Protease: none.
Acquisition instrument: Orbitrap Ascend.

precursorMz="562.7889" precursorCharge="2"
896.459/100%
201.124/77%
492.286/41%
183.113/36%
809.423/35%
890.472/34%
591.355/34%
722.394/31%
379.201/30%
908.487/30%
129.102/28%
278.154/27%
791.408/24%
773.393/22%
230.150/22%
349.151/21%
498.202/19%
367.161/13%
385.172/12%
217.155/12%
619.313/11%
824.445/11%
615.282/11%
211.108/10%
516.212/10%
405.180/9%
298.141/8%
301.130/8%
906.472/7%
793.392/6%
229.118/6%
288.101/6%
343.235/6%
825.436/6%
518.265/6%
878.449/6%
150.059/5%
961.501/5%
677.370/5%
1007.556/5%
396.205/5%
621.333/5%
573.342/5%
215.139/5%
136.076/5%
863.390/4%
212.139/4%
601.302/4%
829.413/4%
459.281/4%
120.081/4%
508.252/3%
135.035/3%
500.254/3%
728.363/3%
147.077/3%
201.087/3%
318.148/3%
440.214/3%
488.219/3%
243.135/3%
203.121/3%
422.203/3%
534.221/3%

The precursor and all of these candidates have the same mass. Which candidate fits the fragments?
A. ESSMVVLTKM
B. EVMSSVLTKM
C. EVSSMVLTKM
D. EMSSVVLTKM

The answer is C, EVSSMVLTKM.

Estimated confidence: 0.99
Assignments: y1 = 150.06, a2 = 201.12, b2-H2O = 211.11, internal TK-H2O = 212.14, internal LT = 215.14, b2 = 229.12, internal TK = 230.15, y2 = 278.15, b3-H2O = 298.14, internal SMV = 318.15, internal LTK = 343.24, y3 = 379.20, b4-H2O = 385.17, internal VSSM = 405.18, y4 = 492.29, b5-H2O = 516.21, b5 = 534.22, y5-H2O = 573.34, y5 = 591.36, b6-H2O = 615.28, y6 = 722.39, b7-H2O = 728.36, y7 = 809.42, b8-H2O = 829.41, y8-H2O = 878.45, y8 = 896.46